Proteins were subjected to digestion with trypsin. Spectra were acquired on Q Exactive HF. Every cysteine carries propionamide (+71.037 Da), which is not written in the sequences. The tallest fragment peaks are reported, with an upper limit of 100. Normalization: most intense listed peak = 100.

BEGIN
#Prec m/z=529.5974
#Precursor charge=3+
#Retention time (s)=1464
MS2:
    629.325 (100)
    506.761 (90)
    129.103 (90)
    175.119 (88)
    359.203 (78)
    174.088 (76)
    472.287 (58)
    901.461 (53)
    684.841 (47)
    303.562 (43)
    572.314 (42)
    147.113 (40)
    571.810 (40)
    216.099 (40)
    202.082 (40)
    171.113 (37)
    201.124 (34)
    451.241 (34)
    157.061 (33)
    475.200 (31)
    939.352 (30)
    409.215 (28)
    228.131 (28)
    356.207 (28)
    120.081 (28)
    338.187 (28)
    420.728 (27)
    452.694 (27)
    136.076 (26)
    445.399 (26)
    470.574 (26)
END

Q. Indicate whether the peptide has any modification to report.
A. None to report.

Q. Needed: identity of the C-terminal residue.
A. Arginine (R)

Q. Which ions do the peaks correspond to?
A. 175.12 y1; 359.20 y3; 472.29 y4; 451.24 y8 2+; 571.81 y10 2+; 629.33 y11 2+; 202.08 b2; 228.13 y4-NH3 2+; 356.21 y6-H2O 2+; 506.76 y9-NH3 2+; 684.84 y12-NH3 2+; 174.09 a2; 201.12 internal LS; 216.10 internal SQ; 572.31 y10 2+ isotope

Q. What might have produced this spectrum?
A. NSQDIQGDEKLSPR
Confidence: secure

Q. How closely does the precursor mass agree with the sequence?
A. The theoretical value, m/z 529.5971, yields a relative error of +0.5 ppm.